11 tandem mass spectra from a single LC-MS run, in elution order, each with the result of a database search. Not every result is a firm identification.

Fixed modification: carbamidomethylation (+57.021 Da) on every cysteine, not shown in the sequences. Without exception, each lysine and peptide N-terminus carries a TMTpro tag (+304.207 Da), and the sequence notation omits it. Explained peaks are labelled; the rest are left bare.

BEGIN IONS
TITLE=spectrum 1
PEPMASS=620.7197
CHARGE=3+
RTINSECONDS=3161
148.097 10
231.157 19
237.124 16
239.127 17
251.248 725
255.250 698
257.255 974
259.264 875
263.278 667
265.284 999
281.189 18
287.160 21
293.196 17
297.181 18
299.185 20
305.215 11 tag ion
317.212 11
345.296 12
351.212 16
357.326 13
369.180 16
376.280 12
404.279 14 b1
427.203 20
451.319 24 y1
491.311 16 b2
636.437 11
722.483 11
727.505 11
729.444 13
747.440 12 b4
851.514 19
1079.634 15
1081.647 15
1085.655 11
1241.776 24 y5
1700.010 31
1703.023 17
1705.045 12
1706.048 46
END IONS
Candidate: VSQQTEKK
Assignment confidence: 90%
Share of listed intensity explained: 2%
Bond coverage: 5 of 7
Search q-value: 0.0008

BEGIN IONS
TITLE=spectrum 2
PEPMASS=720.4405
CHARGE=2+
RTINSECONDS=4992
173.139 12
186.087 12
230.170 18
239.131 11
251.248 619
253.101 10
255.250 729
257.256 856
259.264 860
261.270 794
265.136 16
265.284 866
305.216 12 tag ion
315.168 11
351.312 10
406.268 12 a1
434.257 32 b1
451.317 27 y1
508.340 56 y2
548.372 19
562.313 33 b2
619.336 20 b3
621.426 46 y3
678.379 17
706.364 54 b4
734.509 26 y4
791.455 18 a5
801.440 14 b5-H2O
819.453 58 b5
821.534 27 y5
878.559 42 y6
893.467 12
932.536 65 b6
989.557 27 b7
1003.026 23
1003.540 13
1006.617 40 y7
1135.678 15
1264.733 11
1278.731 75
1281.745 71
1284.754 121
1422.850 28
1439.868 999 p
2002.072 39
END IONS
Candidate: EQGSLLGK
Assignment confidence: 90%
Share of listed intensity explained: 23%
Bond coverage: 7 of 7
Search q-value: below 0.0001

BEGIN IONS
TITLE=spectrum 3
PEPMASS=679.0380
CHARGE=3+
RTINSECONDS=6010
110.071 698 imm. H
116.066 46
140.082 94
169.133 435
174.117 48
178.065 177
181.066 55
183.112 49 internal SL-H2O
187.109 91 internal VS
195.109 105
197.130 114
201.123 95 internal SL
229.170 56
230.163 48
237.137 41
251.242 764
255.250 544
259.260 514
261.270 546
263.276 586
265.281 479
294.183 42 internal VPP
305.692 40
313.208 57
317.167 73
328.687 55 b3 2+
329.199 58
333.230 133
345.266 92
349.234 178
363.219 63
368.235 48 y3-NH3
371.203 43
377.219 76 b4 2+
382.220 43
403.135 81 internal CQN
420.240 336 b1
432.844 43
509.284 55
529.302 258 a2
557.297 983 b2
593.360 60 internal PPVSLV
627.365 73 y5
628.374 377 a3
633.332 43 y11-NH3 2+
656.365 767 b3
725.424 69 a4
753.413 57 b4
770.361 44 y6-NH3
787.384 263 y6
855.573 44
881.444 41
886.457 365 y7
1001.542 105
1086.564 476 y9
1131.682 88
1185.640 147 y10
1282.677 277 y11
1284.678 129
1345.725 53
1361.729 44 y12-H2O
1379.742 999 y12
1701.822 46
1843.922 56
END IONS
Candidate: DHVPPVSLVCQNIPR
Assignment confidence: 99%
Share of listed intensity explained: 53%
Bond coverage: 9 of 14
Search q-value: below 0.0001
Protein's organism: Cricetulus griseus

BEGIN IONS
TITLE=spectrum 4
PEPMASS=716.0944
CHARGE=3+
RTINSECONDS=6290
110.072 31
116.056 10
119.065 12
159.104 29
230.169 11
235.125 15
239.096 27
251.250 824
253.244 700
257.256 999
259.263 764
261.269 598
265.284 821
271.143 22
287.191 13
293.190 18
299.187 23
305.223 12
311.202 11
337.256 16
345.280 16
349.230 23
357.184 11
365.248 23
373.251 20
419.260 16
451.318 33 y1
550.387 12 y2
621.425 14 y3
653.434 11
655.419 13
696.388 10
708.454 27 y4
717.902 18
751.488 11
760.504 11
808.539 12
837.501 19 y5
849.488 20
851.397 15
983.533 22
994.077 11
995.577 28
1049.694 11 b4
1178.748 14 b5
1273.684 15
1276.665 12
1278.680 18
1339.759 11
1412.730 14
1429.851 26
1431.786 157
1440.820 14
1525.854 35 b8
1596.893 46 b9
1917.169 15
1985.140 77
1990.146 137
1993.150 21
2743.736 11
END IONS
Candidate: AKLQEMESAVK
Assignment confidence: 90%
Share of listed intensity explained: 4%
Bond coverage: 7 of 10
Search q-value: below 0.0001

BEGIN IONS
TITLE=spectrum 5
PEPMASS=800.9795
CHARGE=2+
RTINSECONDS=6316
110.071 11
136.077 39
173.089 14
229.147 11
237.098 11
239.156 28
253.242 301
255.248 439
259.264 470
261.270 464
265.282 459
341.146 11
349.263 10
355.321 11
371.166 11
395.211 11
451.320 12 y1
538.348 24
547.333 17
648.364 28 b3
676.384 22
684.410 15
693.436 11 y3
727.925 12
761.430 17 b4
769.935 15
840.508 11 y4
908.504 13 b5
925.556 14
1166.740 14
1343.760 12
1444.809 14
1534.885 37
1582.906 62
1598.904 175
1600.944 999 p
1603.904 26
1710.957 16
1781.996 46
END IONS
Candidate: QNTLFLEK
Assignment confidence: 90%
Share of listed intensity explained: 28%
Bond coverage: 4 of 7
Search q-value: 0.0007
Protein's organism: Cricetulus griseus

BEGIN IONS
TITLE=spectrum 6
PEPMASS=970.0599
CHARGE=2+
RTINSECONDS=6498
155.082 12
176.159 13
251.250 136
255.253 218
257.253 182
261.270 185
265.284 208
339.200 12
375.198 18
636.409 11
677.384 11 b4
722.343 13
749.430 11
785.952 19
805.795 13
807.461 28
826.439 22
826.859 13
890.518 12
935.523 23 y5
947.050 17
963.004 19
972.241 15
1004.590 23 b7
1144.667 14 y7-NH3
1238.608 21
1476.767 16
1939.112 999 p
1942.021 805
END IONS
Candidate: ETAATLLPQQMK
Assignment confidence: 60%

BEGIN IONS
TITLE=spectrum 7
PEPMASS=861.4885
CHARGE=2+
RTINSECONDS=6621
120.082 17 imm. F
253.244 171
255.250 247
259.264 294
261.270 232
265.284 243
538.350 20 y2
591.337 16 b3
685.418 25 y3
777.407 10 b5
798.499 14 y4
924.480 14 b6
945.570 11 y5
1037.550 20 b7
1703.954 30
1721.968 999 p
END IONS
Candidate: AQSGEFIFSK
Assignment confidence: 90%
Share of listed intensity explained: 49%
Bond coverage: 5 of 9
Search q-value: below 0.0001

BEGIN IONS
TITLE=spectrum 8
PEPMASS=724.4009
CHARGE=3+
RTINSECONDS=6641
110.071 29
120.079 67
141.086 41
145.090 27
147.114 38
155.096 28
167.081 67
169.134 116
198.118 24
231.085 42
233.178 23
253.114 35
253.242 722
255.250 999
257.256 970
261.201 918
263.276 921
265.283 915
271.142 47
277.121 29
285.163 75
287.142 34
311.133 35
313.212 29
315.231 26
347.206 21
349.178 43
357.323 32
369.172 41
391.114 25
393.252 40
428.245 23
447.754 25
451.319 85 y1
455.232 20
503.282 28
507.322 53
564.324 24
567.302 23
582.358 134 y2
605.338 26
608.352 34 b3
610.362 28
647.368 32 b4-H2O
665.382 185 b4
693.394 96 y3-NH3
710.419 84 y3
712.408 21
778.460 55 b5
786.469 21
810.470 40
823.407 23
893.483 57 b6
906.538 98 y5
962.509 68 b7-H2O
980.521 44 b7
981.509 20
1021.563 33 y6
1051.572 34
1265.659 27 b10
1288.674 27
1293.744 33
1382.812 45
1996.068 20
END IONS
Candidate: TTTGLDSAVDPVQMK
Assignment confidence: 90%
Share of listed intensity explained: 13%
Bond coverage: 10 of 14
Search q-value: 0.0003

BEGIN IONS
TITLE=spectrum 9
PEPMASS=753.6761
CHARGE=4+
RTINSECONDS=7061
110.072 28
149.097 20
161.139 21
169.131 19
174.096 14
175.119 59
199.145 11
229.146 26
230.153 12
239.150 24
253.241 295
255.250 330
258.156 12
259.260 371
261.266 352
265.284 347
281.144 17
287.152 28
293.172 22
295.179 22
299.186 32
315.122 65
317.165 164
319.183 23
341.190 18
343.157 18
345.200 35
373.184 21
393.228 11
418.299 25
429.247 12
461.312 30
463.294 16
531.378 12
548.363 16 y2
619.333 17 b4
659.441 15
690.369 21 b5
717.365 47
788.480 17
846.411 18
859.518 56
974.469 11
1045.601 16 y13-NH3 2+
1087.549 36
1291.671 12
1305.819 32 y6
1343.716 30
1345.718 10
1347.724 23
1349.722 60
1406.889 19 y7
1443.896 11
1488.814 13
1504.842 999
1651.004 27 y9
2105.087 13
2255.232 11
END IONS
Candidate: AAGDASQEMPVPFTPEVKPK
Assignment confidence: 90%
Share of listed intensity explained: 4%
Bond coverage: 6 of 19
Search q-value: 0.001
Protein's organism: Cricetulus griseus
Another precursor seems to contribute: ILQEAWVEGR/2 at m/z 752.92, with y1 175.119, b2 531.378, b3 659.441, y6 717.365, b4 788.480, b5 859.518, y8 974.469, y9 1087.549

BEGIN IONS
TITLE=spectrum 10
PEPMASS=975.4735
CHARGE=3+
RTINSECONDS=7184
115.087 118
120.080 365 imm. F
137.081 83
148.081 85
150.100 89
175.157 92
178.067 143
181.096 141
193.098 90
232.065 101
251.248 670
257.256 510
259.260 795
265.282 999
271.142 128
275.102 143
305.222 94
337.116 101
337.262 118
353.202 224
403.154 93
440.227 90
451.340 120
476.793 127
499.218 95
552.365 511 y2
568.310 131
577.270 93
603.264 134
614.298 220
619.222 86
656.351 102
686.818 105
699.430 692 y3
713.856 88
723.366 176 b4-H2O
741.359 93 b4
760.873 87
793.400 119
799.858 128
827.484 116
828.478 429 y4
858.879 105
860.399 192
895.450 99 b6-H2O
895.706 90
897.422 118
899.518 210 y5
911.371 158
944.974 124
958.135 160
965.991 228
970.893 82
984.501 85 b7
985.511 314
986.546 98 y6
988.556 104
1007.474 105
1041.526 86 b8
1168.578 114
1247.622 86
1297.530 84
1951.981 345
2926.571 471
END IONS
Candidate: SDFSTAAGQGYCQGGFSAEFTK
Assignment confidence: 90%
Share of listed intensity explained: 23%
Bond coverage: 8 of 21
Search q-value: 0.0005

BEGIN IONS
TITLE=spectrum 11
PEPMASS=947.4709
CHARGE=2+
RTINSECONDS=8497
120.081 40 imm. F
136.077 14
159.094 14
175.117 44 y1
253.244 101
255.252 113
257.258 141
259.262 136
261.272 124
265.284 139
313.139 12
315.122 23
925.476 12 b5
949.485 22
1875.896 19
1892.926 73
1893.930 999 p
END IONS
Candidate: LMFNDFLSSSSDAR
Assignment confidence: 60%

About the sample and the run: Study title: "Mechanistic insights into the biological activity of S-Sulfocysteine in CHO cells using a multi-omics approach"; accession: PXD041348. This one is from Cricetulus griseus. Protease: trypsin. Source instrument: timsTOF Pro.